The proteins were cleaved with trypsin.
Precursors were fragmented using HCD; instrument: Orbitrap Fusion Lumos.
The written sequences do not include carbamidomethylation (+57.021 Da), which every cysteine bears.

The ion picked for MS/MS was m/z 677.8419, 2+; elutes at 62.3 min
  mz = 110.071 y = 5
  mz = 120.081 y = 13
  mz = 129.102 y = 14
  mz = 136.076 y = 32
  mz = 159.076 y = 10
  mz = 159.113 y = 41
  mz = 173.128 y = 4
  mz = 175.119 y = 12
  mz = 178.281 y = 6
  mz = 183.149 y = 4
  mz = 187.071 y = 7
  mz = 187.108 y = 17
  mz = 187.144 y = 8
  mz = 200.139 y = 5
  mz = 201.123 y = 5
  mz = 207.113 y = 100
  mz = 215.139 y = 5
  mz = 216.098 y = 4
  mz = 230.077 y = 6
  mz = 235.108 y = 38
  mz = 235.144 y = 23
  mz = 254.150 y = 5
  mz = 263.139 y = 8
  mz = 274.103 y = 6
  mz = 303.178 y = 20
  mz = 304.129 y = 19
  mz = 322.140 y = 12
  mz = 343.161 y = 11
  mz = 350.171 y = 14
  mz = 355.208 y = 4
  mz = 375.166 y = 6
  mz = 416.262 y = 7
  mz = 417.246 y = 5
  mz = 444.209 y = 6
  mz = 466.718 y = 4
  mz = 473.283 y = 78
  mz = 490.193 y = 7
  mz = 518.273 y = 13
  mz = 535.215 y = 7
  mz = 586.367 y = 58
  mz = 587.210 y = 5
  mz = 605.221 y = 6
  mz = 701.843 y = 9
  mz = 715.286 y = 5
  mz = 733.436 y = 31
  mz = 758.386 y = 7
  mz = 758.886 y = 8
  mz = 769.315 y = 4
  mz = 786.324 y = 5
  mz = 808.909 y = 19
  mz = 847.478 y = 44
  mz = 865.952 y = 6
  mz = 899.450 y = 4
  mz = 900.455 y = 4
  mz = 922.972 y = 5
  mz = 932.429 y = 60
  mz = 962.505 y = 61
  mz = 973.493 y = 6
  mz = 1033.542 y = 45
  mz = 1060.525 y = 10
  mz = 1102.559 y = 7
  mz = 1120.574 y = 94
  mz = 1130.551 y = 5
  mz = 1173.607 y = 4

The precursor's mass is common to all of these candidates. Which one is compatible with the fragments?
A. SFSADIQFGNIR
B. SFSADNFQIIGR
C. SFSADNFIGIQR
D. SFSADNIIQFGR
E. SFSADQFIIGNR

C, namely SFSADNFIGIQR. Matches (b and y ions) = 7 for A, 10 for B, 13 for C, 8 for D and 7 for E.

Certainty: 99%
Labelled peaks: {"175.119": "y(1)", "303.178": "y(2)", "416.262": "y(3)", "473.283": "y(4)", "586.367": "y(5)", "733.436": "y(6)", "847.478": "y(7)", "962.505": "y(8)", "1033.542": "y(9)", "1120.574": "y(10)", "235.108": "b(2)", "322.140": "b(3)", "769.315": "b(7)", "1102.559": "y(10)-H2O", "304.129": "b(3)-H2O", "375.166": "b(4)-H2O", "490.193": "b(5)-H2O", "605.221": "b(6)-NH3", "207.113": "a(2)", "159.076": "int SA", "187.071": "int AD", "230.077": "int DN", "274.103": "int SAD", "120.081": "imm(F)"}